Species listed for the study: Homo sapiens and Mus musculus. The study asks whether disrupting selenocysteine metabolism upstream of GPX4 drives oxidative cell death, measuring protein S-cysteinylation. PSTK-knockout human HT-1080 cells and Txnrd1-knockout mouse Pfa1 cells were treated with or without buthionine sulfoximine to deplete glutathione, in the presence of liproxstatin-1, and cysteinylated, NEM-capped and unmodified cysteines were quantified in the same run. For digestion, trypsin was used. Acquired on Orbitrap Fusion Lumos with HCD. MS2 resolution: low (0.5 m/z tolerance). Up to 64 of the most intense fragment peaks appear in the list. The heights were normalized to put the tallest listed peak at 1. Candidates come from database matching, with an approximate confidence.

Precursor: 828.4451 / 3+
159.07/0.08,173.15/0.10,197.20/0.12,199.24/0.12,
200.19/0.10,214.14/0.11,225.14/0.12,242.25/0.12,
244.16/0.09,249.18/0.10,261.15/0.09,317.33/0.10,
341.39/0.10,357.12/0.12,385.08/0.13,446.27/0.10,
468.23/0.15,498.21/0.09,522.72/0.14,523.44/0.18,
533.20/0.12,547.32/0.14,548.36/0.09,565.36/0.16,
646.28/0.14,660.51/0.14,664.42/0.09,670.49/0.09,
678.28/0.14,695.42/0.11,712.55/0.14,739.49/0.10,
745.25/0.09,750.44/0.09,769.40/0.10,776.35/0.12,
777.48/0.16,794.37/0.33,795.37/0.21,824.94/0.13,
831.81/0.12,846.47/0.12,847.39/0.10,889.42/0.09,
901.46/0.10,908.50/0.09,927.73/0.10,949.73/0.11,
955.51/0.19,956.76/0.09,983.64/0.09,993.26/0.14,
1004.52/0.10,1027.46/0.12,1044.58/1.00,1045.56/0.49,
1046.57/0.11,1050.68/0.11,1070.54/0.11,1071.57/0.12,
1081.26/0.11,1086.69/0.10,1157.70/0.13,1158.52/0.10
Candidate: QLQDPLVIM[Oxidation]TGNIPTWLTELGK (0.99)
Theoretical neutral mass: 2482.3141 Da
Mass error: -0.3 ppm
Matched intensity: 41%
Stretches of unproven order: Q1-L2, Q3-L6, I8-N12, L20-K22
Identified fragments: y9 at 1044.58 | y9 iso1 at 1045.56 | b7 at 794.37 | b7 iso1 at 795.37 | b4-NH3 at 468.23 | y6 at 660.51 | y5 at 547.32 | y10 at 1157.70 | y7 at 846.47 | b2 at 242.25 | b2-NH3 at 225.14 | a2 at 214.14 | b6 at 695.42 | y3 at 317.33 | y10 iso1 at 1158.52 | y4 at 446.27 | b14++ at 769.40 | immonium W at 159.07